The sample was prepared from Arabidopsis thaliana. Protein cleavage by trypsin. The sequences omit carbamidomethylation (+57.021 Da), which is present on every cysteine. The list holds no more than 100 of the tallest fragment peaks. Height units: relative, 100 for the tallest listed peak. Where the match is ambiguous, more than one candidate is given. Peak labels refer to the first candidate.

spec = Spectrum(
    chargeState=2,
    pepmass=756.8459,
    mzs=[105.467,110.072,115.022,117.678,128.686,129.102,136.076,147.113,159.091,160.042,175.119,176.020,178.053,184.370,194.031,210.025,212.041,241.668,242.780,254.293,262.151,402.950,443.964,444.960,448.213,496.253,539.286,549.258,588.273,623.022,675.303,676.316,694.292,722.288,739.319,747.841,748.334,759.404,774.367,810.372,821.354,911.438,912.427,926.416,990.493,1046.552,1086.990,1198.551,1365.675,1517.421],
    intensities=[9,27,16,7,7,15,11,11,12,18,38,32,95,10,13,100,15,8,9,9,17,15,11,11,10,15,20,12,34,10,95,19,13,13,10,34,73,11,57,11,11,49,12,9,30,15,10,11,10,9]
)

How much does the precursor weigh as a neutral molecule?
1511.677 Da; that is (m/z − 1.00728) times 2.

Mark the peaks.
175.119 [y1+ +R]; 588.273 [y5+]; 675.303 [y6+ +S]; 774.367 [y7+ +V]; 911.438 [y8+ +H]; 549.258 [y9++ +W]; 1198.551 [y10+ +T]; 739.319 [b6+]; 722.288 [b6-NH3+]; 821.354 [b7-NH3+]; 747.841 [p-H2O++]; 748.334 [p-NH3++]; 110.072 [immonium H]; 159.091 [immonium W]

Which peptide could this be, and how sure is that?
QGETWHVSPNSDR (confidence 99%)

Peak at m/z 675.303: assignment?
The m/z 675.303 peak is y6+, meaning the last 6 residues (SPNSDR), charge 1+.

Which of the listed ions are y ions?
y1, y5, y6, y7, y8, y9 and y10.